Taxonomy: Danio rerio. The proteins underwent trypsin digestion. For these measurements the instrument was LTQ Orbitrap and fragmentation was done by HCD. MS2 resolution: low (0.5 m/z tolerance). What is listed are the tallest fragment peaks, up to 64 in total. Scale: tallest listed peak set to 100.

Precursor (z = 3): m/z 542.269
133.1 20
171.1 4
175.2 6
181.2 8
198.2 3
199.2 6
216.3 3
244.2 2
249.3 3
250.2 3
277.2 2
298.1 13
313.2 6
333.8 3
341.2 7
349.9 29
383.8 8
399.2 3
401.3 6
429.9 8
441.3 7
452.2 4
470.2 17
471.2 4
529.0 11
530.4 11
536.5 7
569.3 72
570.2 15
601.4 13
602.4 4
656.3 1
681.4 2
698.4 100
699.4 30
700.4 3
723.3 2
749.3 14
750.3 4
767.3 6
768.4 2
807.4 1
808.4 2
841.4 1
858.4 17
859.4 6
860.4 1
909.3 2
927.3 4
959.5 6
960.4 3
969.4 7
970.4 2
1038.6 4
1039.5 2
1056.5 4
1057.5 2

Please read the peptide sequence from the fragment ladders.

The neutral mass of the precursor (m/z 542.269, 3+) is 1623.785 Da.

For the y series, read from the C-terminus and start from water plus a proton (19.018):
y1 175.2: +156.2 = R
y3 401.3: +226.1 = a gap consistent with E + P, or L/I + L/I
y4 530.4: +129.1 = E
y5 601.4: +71.0 = A
y6 698.4: +97.0 = P
y7 858.4: +160.0 = C(+57.02)
y8 959.5: +101.1 = T
y9 1056.5: +97.0 = P
Step from the last y ion to MH+: 568.3 = a gap, not read here

With a proton (1.007) as the starting point, the b ladder from the N-terminus reads:
b2 298.1: +297.1 = a gap consistent with C(+57.02) + H
b3 399.2: +101.1 = T
b4 470.2: +71.0 = A
b5 569.3: +99.1 = V
b7 767.3: +198.0 = a gap consistent with P + T, or V + V
b8 927.3: +160.0 = C(+57.02)

Sequence with mass gaps: <gap 297.1>TAVPTC[Carbamidomethyl]PAE<gap 226.1>R.

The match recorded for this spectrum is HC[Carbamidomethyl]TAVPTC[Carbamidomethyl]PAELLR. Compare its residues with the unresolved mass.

Gap 297.1 -> HC[Carbamidomethyl] (297.090)
Gap 226.1 -> LL (226.168)
The whole peptide comes to 1623.786 Da, against 1623.785 measured.

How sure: very strong, 99%
Assigned peaks: y1 175.2, b2 298.1, b6++ 333.8, y6++ 349.9, b3 399.2, y3 401.3, y7++ 429.9, b4-H2O 452.2, b4 470.2, b4 isotope 471.2, y9++ 529.0, y4 530.4, b5 569.3, b5 isotope 570.2, y5 601.4, y5 isotope 602.4, y6 698.4, y6 isotope 699.4, b7-H2O 749.3, b7-H2O isotope 750.3, b7 767.3, b7 isotope 768.4, y7 858.4, y7 isotope 859.4, b8 927.3, y8 959.5, y8 isotope 960.4, y9-H2O 1038.6, y9-H2O isotope 1039.5, y9 1056.5, y9 isotope 1057.5